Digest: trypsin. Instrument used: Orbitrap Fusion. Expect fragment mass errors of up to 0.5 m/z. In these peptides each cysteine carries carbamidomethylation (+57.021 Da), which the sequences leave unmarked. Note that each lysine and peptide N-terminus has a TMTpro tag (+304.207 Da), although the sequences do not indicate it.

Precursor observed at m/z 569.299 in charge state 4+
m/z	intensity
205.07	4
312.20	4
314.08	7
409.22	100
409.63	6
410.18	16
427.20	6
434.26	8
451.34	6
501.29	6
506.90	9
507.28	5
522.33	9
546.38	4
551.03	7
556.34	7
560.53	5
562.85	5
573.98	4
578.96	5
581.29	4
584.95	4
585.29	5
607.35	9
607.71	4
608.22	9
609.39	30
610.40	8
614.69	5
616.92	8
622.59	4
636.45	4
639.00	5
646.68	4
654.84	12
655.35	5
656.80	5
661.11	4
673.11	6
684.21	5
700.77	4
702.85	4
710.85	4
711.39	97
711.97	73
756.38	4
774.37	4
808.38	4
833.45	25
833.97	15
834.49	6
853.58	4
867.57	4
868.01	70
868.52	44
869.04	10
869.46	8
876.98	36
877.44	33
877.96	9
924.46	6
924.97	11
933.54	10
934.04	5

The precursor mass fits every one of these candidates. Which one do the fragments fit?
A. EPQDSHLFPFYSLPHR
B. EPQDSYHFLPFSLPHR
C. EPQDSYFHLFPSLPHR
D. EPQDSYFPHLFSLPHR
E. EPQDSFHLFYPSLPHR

Best fit: B

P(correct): 99%
Fragment matches: 409.22 (y3) | 711.39 (b9^2+) | 868.01 (b12-H2O^2+) | 876.98 (b12^2+) | 609.39 (y5) | 833.45 (b11^2+ or a5) | 654.84 (b8^2+) | 924.97 (b13-NH3^2+ or b13-H2O^2+) | 933.54 (b13^2+) | 522.33 (y4) | 616.92 (y10-H2O^2+) | 434.26 (b1) | 610.40 (y5 isotope) | 312.20 (y2) | 808.38 (y13^2+) | 774.37 (b4) | 853.58 (y7)